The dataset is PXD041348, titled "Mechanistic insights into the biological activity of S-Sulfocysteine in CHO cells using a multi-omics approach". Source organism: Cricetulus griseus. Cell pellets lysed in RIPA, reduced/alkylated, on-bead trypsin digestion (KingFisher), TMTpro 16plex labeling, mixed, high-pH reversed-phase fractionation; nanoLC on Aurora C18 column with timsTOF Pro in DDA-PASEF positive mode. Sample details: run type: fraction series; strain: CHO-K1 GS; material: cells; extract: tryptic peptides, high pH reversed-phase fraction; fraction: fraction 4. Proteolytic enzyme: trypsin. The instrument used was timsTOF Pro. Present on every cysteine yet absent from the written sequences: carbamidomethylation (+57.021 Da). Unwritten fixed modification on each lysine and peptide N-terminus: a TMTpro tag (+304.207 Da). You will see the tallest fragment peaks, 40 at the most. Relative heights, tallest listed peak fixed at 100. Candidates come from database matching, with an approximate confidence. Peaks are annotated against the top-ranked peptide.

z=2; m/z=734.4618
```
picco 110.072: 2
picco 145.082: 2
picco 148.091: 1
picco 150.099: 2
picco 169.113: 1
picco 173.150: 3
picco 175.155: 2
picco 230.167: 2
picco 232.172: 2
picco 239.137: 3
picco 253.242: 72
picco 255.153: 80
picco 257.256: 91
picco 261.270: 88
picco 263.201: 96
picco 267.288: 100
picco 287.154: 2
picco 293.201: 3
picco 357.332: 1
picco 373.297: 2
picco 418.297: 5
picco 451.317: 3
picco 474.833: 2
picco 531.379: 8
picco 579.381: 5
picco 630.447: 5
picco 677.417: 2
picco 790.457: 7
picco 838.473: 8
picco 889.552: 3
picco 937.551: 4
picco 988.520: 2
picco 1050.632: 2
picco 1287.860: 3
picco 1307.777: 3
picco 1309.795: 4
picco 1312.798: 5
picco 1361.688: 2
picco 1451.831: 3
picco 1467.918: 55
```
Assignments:
m/z 451.317: y1 +K
m/z 579.381: y2 +Q
m/z 838.473: y4 +CV
m/z 937.551: y5 +V
m/z 1050.632: y6 +L
m/z 418.297: b1 +I
m/z 531.379: b2 +L
m/z 630.447: b3 +V
m/z 889.552: b5 +CV
m/z 1467.918: p
Top candidate: ILVCVQK (confidence 90%)
Modifications: only the fixed ones
Molecular formula: C54[13C]14H120N12[15N]4O16S
Calculated mass: 1466.9140 Da
Precursor error: -3.4 ppm
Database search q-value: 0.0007
Protein's organism: Cricetulus griseus
Neutral mass: 1466.909 Da